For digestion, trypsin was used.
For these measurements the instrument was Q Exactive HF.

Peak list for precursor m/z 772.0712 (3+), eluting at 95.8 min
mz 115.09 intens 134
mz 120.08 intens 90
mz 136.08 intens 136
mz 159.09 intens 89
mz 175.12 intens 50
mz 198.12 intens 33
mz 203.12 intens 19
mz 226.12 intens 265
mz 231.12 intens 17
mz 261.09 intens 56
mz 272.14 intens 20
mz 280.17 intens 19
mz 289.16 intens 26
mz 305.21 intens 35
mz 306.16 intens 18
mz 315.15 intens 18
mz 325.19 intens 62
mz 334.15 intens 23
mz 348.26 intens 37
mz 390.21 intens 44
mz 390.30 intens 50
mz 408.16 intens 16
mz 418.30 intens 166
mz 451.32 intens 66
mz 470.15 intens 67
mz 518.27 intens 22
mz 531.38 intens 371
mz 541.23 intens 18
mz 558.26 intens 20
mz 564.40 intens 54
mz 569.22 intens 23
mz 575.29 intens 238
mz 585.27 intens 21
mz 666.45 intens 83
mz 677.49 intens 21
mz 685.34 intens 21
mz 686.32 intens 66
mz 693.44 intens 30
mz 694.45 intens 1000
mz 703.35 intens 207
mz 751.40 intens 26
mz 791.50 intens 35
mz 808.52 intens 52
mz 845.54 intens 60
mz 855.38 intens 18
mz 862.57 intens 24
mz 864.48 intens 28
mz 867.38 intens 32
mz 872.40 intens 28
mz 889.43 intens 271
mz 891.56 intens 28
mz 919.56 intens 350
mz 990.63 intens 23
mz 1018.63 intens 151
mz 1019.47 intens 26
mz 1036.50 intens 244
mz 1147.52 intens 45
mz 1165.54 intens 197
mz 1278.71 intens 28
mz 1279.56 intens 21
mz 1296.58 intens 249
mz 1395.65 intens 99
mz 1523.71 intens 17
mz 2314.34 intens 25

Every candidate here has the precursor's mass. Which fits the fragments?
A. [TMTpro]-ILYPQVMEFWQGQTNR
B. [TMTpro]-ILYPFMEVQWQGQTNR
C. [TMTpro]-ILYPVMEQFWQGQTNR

[TMTpro]-ILYPQVMEFWQGQTNR, option A.

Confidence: 0.99
Marked peaks: {"175.12": "y1", "289.16": "y2", "390.21": "y3", "518.27": "y4", "575.29": "y5", "703.35": "y6", "889.43": "y7", "1036.50": "y8", "1165.54": "y9", "1296.58": "y10", "1395.65": "y11", "1523.71": "y12", "418.30": "b1", "531.38": "b2", "694.45": "b3", "791.50": "b4", "919.56": "b5", "1018.63": "b6", "1278.71": "b8", "272.14": "y2-NH3", "558.26": "y5-NH3", "685.34": "y6-H2O", "686.32": "y6-NH3", "872.40": "y7-NH3", "1019.47": "y8-NH3", "1147.52": "y9-H2O", "1279.56": "y10-NH3", "390.30": "a1", "666.45": "a3", "891.56": "a5", "990.63": "a6", "198.12": "int(PQ-CO)", "203.12": "int(VM-CO)", "226.12": "int(PQ)", "231.12": "int(VM)", "261.09": "int(ME)", "306.16": "int(FW-CO)", "315.15": "int(WQ)", "325.19": "int(PQV)", "334.15": "int(FW)", "408.16": "int(MEF)", "585.27": "int(PQVME)", "120.08": "Imm-F", "136.08": "Imm-Y", "159.09": "Imm-W", "305.21": "cleaved tag"}